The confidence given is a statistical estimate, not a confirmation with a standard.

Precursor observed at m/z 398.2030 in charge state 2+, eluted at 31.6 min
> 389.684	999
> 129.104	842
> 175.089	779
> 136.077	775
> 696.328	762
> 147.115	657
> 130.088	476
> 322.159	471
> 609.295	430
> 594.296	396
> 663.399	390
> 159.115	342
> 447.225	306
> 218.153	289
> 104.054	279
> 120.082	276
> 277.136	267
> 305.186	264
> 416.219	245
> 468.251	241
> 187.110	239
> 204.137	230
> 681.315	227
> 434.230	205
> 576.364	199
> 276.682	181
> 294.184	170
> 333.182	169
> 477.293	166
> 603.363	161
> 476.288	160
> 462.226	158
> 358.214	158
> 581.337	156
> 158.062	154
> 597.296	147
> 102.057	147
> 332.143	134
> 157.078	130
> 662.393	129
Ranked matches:
1. VSFDEAK | 0.98
Modifications: none
Mass error: +13.1 ppm
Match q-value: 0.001
Annotation: 129.104 (y_1-H2O), 696.328 (y_6), 147.115 (y_1), 130.088 (y_1-NH3), 609.295 (y_5), 159.115 (a_2), 218.153 (y_2), 120.082 (Imm-F), 187.110 (b_2), 462.226 (y_4), 102.057 (Imm-E)

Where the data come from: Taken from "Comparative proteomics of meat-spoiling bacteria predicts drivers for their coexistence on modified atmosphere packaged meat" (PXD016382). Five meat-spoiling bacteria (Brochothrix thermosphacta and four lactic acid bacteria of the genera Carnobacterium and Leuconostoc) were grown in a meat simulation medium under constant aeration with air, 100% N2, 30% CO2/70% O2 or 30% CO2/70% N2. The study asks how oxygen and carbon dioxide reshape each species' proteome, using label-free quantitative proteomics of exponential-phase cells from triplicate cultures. Sample details: material: bacterial cells; medium: meat simulation medium; time: exponential growth phase. enzyme=trypsin. Data were collected with HCD fragmentation on Q Exactive HF-X.